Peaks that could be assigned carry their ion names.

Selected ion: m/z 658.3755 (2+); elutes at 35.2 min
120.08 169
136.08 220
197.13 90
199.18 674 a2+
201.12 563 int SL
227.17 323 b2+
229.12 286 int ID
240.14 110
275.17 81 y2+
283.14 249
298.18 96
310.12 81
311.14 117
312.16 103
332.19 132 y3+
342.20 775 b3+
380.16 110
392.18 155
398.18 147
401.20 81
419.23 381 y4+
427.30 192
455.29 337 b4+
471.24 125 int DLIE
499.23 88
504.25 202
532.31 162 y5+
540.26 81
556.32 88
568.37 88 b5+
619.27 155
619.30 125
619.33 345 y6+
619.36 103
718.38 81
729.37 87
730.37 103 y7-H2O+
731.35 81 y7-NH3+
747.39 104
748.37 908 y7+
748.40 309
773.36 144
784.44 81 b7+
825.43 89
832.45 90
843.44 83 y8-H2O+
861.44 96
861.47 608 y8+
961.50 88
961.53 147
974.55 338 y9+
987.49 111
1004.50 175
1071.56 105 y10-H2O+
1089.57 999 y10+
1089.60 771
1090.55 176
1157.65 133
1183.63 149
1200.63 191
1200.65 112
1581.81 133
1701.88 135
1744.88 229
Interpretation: LIDLIESLSGQK
Confidence in the match: 99%
Formula: C58H102N14O20
Calculated mass: 1314.7395 Da
Explained intensity: 55%
Backbone bonds with an ion: 9 of 11
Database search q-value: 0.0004
Measured neutral mass: 1314.736 Da
Order not shown by the fragments: Q11-K12

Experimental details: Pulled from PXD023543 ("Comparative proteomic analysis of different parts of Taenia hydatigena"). The sample material stems from Taenia hydatigena. Digested with trypsin. Instrument: TripleTOF 5600.